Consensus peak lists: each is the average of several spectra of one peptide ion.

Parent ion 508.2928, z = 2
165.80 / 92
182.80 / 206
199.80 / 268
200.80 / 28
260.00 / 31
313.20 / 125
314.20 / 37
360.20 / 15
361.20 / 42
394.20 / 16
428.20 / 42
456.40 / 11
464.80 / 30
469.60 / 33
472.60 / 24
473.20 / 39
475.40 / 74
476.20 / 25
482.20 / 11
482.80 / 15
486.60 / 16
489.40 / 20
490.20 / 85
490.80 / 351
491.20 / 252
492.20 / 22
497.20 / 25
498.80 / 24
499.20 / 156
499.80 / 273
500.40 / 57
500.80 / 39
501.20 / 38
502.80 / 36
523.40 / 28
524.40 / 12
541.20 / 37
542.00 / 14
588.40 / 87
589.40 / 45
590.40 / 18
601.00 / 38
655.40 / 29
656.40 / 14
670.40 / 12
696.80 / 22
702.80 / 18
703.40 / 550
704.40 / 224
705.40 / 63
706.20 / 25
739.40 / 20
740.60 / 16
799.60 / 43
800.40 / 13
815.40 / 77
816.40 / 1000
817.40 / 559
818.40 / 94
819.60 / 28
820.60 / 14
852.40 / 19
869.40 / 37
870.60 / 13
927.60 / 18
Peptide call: AQLDLNTIK
Estimated probability: 99%
Mods: none
Elemental formula: C44H78N12O15
Calculated monoisotopic mass: 1014.5710 Da
Share of listed intensity explained: 54%
Cleavages seen: 6 of 8
Stretches of unproven order: A1-Q2, T7-I8
Fragment matches: y3 +TIK = 361.20; y4 +N = 475.40; y5 +L = 588.40; y6 +D = 703.40; y7 +L = 816.40; b3 +AQL = 313.20; b4 +D = 428.20; b5 +L = 541.20; b6 +N = 655.40; b8 +TI = 869.40; b5-H2O = 523.40; b7-NH3 = 739.40; precursor-H2O++ = 499.20; y4 isotope = 476.20; b5-H2O isotope = 524.40; b6 isotope = 656.40; y6 isotope = 704.40; y7 isotope = 817.40; b8 isotope = 870.60

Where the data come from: Sample organism: Danio rerio. Fragmentation | CID. MS2 resolution: low (0.5 m/z tolerance).